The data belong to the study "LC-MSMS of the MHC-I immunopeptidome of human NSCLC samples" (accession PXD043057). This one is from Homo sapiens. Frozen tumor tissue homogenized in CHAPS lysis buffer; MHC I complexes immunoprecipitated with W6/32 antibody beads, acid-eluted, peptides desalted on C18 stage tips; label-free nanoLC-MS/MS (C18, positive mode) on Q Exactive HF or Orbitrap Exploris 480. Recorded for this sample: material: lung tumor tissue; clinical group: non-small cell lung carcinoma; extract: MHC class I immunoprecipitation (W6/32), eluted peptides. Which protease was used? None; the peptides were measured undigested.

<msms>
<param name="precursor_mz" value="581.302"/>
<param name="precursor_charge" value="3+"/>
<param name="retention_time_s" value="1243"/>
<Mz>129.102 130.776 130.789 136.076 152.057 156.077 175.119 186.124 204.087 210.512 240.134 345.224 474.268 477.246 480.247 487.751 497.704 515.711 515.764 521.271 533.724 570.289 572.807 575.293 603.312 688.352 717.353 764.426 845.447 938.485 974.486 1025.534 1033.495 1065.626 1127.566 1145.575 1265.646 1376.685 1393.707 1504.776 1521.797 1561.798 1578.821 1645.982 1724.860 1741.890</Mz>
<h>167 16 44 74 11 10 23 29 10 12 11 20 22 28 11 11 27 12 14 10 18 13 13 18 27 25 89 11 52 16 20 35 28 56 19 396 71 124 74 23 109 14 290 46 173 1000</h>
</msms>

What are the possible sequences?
{"YGKQYKEKNEEAVR": "99%"}

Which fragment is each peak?
m/z 136.08: immonium Y
m/z 175.12: y1
m/z 345.22: y3
m/z 474.27: y4
m/z 477.25: b4
m/z 487.75: y8^2+
m/z 570.29: b9^2+
m/z 575.29: prec-18^3+
m/z 603.31: y5
m/z 688.35: y11-18^2+
m/z 717.35: y6
m/z 845.45: y7
m/z 974.49: y8
m/z 1025.53: b8
m/z 1265.65: y10
m/z 1376.69: y11-17
m/z 1393.71: y11
m/z 1504.78: y12-17
m/z 1521.80: y12
m/z 1561.80: y13-17
m/z 1578.82: y13
m/z 1741.89: prec

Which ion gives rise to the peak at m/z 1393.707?
m/z 1393.707 is assigned as y11, that is, the last 11 residues (QYKEKNEEAVR), charge 1+.